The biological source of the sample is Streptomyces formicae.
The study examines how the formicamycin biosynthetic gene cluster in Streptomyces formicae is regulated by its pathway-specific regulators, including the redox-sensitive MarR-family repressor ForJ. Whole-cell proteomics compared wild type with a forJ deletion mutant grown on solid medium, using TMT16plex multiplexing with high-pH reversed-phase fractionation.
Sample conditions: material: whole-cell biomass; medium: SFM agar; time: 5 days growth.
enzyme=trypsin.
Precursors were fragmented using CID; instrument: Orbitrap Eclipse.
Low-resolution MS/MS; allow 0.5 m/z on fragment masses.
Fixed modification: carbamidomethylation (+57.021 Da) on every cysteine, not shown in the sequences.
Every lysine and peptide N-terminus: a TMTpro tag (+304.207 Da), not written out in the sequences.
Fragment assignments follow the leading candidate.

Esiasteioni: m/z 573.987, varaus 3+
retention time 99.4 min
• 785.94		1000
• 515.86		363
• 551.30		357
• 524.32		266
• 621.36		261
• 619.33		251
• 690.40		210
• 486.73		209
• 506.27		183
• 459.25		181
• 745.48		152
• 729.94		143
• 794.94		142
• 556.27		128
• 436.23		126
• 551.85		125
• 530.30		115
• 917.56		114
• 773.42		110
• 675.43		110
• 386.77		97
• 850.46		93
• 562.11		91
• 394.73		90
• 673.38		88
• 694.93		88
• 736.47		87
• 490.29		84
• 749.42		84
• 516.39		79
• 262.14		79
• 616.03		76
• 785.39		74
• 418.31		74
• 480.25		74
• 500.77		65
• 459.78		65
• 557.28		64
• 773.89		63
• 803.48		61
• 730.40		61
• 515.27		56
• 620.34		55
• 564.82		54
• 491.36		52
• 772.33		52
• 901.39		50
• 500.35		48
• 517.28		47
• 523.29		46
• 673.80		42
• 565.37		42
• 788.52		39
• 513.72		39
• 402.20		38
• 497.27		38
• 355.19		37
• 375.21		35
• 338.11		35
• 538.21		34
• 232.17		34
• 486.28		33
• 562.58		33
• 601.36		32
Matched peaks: y2 +SR 262.14; y3 +L 375.21; y4 +D 490.29; y5 +E 619.33; y6 +A 690.40; y7 +L 803.48; y7++ 402.20; y9++ +LE 523.29; b3 +QEI 675.43; b4 +L 788.52; b5 +E 917.56; b6++ +L 515.86; b7++ +A 551.30; b8++ +E 616.03; b10++ +DL 729.94; b11++ +S 773.42; y5-H2O 601.36; b9++ or y6-NH3 673.38; y5 iso1 620.34
Potential peptides: {"QEILELAEDLSR": "near certain, 99%"}
Molecular formula: C68[13C]7H127N17[15N]2O26; Theoretical neutral mass: 1718.9375 Da; Intensity explained: 32%; Bond coverage: 9 of 11; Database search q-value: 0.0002; Precursor neutral mass: 1718.939 Da